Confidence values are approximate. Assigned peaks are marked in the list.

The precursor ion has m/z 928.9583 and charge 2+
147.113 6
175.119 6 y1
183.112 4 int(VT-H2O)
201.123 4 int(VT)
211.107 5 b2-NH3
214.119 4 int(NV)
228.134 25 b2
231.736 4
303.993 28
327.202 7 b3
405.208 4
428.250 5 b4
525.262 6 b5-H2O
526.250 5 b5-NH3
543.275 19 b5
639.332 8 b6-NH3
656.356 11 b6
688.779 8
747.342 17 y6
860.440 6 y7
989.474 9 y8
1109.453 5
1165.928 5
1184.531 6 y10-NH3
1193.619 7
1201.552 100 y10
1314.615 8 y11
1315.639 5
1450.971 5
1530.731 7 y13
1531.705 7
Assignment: INVTDIPDELPESQMR
Match confidence: 99%
Other candidates: none close
Precursor error: +1.9 ppm; Cleavages seen: 9 of 15; Residues whose order the peaks leave open: I1-N2, P7-D8, P11-M15

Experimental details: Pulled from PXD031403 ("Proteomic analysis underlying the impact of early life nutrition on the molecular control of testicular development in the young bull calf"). Material from Bos taurus was analysed. Testis tissue homogenized, digested with PreOmics iST kit; label-free DDA on Q Exactive HF-X with M-Class UPLC, C18 column, 85 min gradient. Proteolysis was carried out with trypsin. Fragmentation was carried out by HCD.